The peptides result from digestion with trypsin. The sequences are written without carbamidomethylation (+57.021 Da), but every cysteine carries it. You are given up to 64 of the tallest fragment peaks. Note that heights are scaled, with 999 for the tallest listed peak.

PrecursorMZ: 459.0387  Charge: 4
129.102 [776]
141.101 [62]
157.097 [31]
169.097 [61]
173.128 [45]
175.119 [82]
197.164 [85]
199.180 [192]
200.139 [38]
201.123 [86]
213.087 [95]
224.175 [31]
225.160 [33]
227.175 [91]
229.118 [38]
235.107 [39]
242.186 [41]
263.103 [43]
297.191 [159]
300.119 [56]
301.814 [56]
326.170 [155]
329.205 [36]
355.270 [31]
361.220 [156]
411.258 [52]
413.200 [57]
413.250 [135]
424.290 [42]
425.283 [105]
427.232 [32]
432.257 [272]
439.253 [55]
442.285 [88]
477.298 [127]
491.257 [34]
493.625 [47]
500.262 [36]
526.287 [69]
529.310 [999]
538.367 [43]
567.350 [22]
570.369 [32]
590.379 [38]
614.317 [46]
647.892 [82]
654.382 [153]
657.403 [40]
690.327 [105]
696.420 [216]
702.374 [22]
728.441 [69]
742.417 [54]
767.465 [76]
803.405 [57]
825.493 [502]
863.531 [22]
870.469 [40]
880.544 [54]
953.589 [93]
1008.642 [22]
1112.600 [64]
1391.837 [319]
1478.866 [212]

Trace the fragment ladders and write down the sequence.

The precursor's neutral mass is 1832.126 Da, given m/z 459.0387 and charge 4+.

From the C-terminus, the y series, with water plus one proton (19.018) as its origin:
y1 175.119: +156.101 = R
y3 361.220: +186.101 = a gap consistent with S + V
y4 432.257: +71.037 = A
y5 529.310: +97.053 = P
y6 657.403: +128.093 = K
y7 728.441: +71.038 = A
y8 825.493: +97.052 = P
y9 953.589: +128.096 = K
y 1391.837: +438.248 = a gap (residues unknown)
y 1478.866: +87.029 = S
Interval from the last y ion to the full peptide (MH+): 354.27 = a gap (residues unknown)

b-ion series, N-terminus onward, starting at 1.007 (a proton):
b2 242.186: +241.179 = a gap consistent with K + L/I
b3 355.270: +113.084 = L/I
b 654.382: +299.112 = a gap (residues unknown)
b 767.465: +113.083 = L/I
b 880.544: +113.079 = L/I
b 1008.642: +128.098 = K

b 654.382 plus y 1391.837 differs from the neutral mass plus two protons by 212.08 = a gap consistent with D + P

Putting the steps together: (241.179 Da)LS(212.08 Da)LLKPAKPA(186.101 Da)R. This is not a full sequence. I and L are not distinguished.

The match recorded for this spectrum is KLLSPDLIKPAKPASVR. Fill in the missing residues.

The gap of 241.179 is KL, calculated 241.179.
The gap of 212.08 is PD, calculated 212.080.
The gap of 186.101 is SV, calculated 186.100.
The peptide's calculated mass is 1832.125 Da.

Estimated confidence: 0.99
Peaks accounted for:
y1	175.12
y3	361.22
y4	432.26
y5	529.31
y6	657.40
y6 2+	329.21
y7	728.44
y8	825.49
y8 2+	413.25
y9	953.59
y9 2+	477.30
y11 2+	590.38
y12 2+	647.89
y13	1391.84
y13 2+	696.42
y14	1478.87
y14 3+	493.63
b2	242.19
b3	355.27
b6	654.38
b7	767.47
b8	880.54
b9	1008.64
b2-H2O	224.18
b2-NH3	225.16
b4-H2O	424.29
b8-NH3	863.53
PA-CO internal	141.10
PA internal	169.10
LS-CO internal	173.13
LL-CO internal	199.18
AK internal	200.14
LS internal	201.12
PD internal	213.09
LL internal	227.18
DL internal	229.12
KPA internal	297.19
SPD internal	300.12
PDL internal	326.17
LLSP internal	411.26
LSPD internal	413.20
KPAK internal	425.28
PDLI internal	439.25
PDLIK internal	567.35